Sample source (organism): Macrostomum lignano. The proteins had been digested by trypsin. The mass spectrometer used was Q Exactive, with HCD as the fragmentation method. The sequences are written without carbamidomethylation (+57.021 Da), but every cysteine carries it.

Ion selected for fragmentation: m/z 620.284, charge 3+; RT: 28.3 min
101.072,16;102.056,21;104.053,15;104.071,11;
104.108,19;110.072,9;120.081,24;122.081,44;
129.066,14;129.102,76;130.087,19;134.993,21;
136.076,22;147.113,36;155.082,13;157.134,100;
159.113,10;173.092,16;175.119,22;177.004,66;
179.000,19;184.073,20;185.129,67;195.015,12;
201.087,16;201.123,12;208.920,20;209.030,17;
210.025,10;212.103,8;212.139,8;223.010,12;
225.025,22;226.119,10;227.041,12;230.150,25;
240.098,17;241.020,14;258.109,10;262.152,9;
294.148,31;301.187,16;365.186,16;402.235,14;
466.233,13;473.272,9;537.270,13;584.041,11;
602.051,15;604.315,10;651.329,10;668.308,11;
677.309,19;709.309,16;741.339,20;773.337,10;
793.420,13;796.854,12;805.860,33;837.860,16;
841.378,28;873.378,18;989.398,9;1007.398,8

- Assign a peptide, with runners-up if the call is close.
  LAEQAERYDDMATAM[Oxidation]K (99%)

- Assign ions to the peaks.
  101.072 [Imm-Q], 102.056 [Imm-E], 104.053 [Imm-M], 129.102 [y1-18], 130.087 [y1-17], 136.076 [Imm-Y], 147.113 [y1], 157.134 [a2], 185.129 [b2], 230.150 [y2-64], 294.148 [y2], 301.187 [y3-64], 365.186 [y3], 402.235 [y4-64], 466.233 [y4], 473.272 [y5-64], 537.270 [y5], 604.315 [y6-64], 668.308 [y6], 677.309 [y12-64(2+)], 709.309 [y12(2+)], 741.339 [y13-64(2+)], 773.337 [y13(2+)], 805.860 [y14-64(2+)], 837.860 [y14(2+)], 841.378 [y15-64(2+)], 873.378 [y15(2+)]

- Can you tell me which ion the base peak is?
  The identity of the m/z 157.134 peak is a2: the first 2 residues (LA), charge 1+, minus CO.